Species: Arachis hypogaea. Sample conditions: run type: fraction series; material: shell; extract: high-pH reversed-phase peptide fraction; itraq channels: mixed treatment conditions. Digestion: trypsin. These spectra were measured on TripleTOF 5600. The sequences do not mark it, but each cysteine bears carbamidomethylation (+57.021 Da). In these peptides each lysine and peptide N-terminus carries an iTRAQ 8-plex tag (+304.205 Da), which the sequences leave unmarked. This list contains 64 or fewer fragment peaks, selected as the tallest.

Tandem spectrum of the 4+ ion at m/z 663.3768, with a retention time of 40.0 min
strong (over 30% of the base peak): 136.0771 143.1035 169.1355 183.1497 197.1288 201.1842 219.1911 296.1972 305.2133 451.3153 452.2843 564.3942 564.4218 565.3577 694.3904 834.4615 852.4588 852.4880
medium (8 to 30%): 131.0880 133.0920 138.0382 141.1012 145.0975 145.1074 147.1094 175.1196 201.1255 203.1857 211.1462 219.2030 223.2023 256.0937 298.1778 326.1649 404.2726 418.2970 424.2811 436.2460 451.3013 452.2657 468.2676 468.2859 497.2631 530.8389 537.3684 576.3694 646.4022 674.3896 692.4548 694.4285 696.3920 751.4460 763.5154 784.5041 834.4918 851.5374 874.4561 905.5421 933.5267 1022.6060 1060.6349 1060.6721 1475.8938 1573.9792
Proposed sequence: FIEGTVADSAPVVPISAQLK
Chance of being right: 90%
Mass error: -15.9 ppm | Protein's organism: Arachis hypogaea | Neutral mass: 2649.478 Da | Residues the ladder does not order: E3-T5, V6-V13, P14-A17
Identified fragments: 296.1972 = int(PVV), 298.1778 = int(PIS), 305.2133 = cleaved tag, 424.2811 = a1, 451.3153 = y1, 452.2843 = b1, 530.8389 = y7++, 537.3684 = a2, 564.3942 = y2, 565.3577 = b2, 692.4548 = y3, 834.4615 = b5-H2O, 852.4880 = b5, 933.5267 = b6-H2O, 1060.6721 = y7